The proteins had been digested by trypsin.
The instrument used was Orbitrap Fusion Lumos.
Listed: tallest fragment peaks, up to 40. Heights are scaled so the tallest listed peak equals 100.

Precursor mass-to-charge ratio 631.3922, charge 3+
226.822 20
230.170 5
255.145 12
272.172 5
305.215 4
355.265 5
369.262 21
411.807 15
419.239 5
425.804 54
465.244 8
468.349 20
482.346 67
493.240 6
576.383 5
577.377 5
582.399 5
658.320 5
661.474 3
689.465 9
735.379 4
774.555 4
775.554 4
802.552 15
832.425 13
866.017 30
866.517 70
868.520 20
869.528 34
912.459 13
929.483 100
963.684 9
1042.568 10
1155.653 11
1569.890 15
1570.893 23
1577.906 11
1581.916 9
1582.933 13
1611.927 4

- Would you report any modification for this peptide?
  Yes, modified as follows: a TMTpro tag on the N-terminus and a TMTpro tag on K1.

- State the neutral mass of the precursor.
  Computed: 1891.155 Da. Method: (m/z − 1.00728) × 3.

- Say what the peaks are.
  * 255.15 = y2-NH3
* 272.17 = y2
* 305.22 = tag ion
* 369.26 = b1^2+
* 419.24 = y3
* 425.80 = b2^2+
* 465.24 = y8^2+
* 482.35 = b3^2+
* 658.32 = int PPSQTF
* 735.38 = y6
* 832.43 = y7
* 912.46 = y8-NH3
* 929.48 = y8
* 963.68 = b3
* 1042.57 = y9
* 1155.65 = y10

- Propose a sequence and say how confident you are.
  [TMTpro]-K[TMTpro]LIPPSQTFPR (prob. 99%)

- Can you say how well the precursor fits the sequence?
  m/z (calc) = 631.3920; error = +0.4 ppm.

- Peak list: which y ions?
  y2, y3, y6, y7, y8, y9 and y10.

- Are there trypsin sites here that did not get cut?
  Missed sites: 1, after K1.

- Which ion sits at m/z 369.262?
  Peak m/z 369.262 -> b1^2+: the first residue (K), charge 2+.